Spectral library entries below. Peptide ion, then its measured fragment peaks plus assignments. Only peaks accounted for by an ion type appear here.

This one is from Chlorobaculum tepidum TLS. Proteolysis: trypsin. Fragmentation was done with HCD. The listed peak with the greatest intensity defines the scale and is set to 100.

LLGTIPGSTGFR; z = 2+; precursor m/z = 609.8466
	199.180   25 "a2"
	227.175   16 "b2"
	254.150   15 "internal LGT-H2O"
	272.160   6 "internal LGT"
	284.197   4 "b3"
	343.162   1 "internal PGST"
	357.250   4 "a4"
	361.185   7 "y7 2+"
	367.234   19 "b4-H2O"
	385.245   9 "b4"
	480.258   2 "y4"
	480.320   3 "b5-H2O"
	624.310   3 "y6"
	703.356   2 "y7-H2O"
	704.339   5 "y7-NH3"
	721.363   100 "y7"
	834.447   8 "y8"
	935.495   3 "y9"
	974.500   2 "y10-H2O"
	992.515   34 "y10"
	1105.603   3 "y11"
Estimated confidence: high

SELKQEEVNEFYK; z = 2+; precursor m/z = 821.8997
	189.087   31 "a2"
	217.082   100 "b2"
	242.186   39 "internal LK"
	244.092   20 "internal NE"
	310.176   38 "y2"
	312.156   10 "b3-H2O"
	391.162   20 "internal NEF"
	457.245   27 "y3"
	569.290   12 "b5-NH3"
	700.330   23 "y5"
	799.396   14 "y6"
	800.393   14 "y6 isotope"
	928.443   12 "y7"
	1057.484   25 "y8"
	1168.516   34 "y9-NH3"
	1185.543   29 "y9"
	1186.544   31 "y9 isotope"
	1296.622   21 "y10-NH3"
	1313.629   18 "y10"
Estimated confidence: high

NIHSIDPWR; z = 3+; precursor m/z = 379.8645
	183.113   3 "internal SI-H2O"
	200.139   7 "a2"
	201.123   6 "internal SI"
	207.087   5 "internal HS-H2O"
	225.098   9 "internal HS"
	229.629   21 "y3 2+"
	251.150   11 "internal IH"
	256.144   8 "internal PW-CO"
	284.139   6 "internal PW"
	320.172   6 "internal IHS-H2O"
	338.182   5 "internal IHS"
	344.172   12 "y2-NH3"
	347.182   5 "b3-H2O"
	348.167   9 "b3-NH3"
	361.198   46 "y2"
	365.193   7 "b3"
	434.215   4 "b4-H2O"
	435.199   16 "b4-NH3"
	440.241   5 "y3-H2O"
	441.225   10 "y3-NH3"
	452.225   8 "b4"
	453.210   8 "internal HSID"
	458.251   100 "y3"
	573.278   4 "y4"
	773.394   7 "y6"
Estimated confidence: high

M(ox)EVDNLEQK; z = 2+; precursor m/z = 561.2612
	213.087   21 "b2-CH4SO"
	249.090   66 "a2"
	257.160   22 "y2-H2O"
	258.145   90 "y2-NH3"
	259.074   17 "b2-H2O"
	275.172   29 "y2"
	277.085   46 "b2"
	312.154   17 "b3-CH4SO"
	376.154   30 "b3"
	386.203   34 "y3-H2O"
	529.262   45 "parent-CH4SO 2+"
	631.342   29 "y5"
	729.340   15 "y6-NH3"
	746.368   100 "y6"
	783.356   28 "b7-CH4SO"
	845.437   83 "y7"
	956.468   19 "y8-H2O"
	974.478   28 "y8"
Estimated confidence: high

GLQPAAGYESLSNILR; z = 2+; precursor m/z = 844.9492
	200.103   4 "internal AAG"
	201.123   4 "internal SL"
	226.118   5 "internal QP"
	240.134   10 "internal PAA"
	242.150   5 "internal LQ"
	271.176   5 "a3"
	288.203   3 "y2"
	297.156   8 "internal QPA"
	299.171   5 "b3"
	421.171   3 "internal AGYE"
	515.334   4 "y4"
	602.363   7 "y5"
	695.869   10 "y13 2+"
	715.448   6 "y6"
	750.893   12 "y14-H2O 2+"
	802.478   23 "y7"
	931.519   26 "y8"
	1094.580   10 "y9"
	1151.605   55 "y10"
	1222.641   37 "y11"
	1293.679   17 "y12"
	1390.732   100 "y13"
Estimated confidence: high